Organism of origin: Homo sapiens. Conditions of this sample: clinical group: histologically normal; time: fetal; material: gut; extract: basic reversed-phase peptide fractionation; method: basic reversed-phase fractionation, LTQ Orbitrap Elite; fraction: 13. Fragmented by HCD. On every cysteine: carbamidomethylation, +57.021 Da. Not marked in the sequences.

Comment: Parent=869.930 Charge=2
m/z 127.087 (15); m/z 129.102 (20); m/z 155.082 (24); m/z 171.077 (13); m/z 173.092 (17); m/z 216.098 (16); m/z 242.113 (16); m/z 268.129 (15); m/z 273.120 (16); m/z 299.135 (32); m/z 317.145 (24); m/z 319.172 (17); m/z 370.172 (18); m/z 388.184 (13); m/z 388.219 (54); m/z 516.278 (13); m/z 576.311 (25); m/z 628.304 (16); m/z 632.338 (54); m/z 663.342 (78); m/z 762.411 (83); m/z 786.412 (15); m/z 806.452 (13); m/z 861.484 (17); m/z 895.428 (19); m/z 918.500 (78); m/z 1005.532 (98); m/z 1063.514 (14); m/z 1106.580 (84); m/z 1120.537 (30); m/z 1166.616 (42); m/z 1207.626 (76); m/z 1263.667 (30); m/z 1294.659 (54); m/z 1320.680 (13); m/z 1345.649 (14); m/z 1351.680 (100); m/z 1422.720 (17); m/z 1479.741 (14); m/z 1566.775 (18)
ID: ATSGAGSTTSGVVSGSLGSR - 0.99
Modifications: none
Formula: C68H119N23O30
Calculated monoisotopic mass: 1737.8493 Da
Share of listed intensity explained: 70%
Stretches of unproven order: A1-T2, G15-L17, G18-R20
Peak labels: 155.082 -> b2-H2O | 173.092 -> b2 | 216.098 -> SGA internal | 242.113 -> b3-H2O | 273.120 -> SGAG internal | 299.135 -> b4-H2O | 317.145 -> b4 | 319.172 -> y3 | 370.172 -> b5-H2O | 388.184 -> b5 | 576.311 -> y6 | 663.342 -> y7 | 762.411 -> y8 | 861.484 -> y9 | 918.500 -> y10 | 1005.532 -> y11 | 1106.580 -> y12 | 1207.626 -> y13 | 1294.659 -> y14 | 1351.680 -> y15 | 1422.720 -> y16 | 1479.741 -> y17 | 1566.775 -> y18